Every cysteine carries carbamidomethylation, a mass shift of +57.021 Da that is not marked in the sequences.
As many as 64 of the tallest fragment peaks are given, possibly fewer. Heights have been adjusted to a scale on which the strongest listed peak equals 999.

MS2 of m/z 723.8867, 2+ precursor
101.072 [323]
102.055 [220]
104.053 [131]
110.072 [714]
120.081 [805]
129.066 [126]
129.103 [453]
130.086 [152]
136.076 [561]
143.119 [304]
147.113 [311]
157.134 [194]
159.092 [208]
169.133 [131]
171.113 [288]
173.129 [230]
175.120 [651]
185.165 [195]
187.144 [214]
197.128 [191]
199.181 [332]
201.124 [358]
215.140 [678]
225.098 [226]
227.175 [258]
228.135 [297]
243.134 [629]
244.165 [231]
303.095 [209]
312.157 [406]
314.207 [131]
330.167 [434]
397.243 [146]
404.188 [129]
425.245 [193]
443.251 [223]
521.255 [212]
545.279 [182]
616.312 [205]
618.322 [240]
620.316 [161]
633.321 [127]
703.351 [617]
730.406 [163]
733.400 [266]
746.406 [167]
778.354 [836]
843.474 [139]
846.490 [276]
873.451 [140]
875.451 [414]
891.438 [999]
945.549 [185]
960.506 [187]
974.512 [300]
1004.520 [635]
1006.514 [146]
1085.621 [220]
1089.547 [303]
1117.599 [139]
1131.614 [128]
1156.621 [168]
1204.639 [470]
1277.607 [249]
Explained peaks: 175.120 y1, 404.188 y3, 618.322 y5, 778.354 y6, 891.438 y7, 1004.520 y8, 1117.599 y9, 1204.639 y10, 243.134 b2, 330.167 b3, 443.251 b4, 312.157 b3-H2O, 215.140 a2, 314.207 internal-SLL, 102.055 immonium E
Putative peptide: LESLLLCTLNDR
Conf.: very strong
Other candidates: nothing close
Calculated monoisotopic mass: 1445.7548 Da
Mass error: +2.8 ppm
Explained intensity: 35%
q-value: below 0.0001
Protein: Ras GTPase-activating protein 1 (RASA1, P20936)

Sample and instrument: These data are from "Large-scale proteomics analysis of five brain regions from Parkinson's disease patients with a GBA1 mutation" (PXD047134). The sample comes from Homo sapiens. The sample: material: brain tissue; clinical group: idiopathic Parkinson's disease. Proteins were subjected to digestion with trypsin. The spectra come from Q Exactive HF, and fragmentation was by HCD.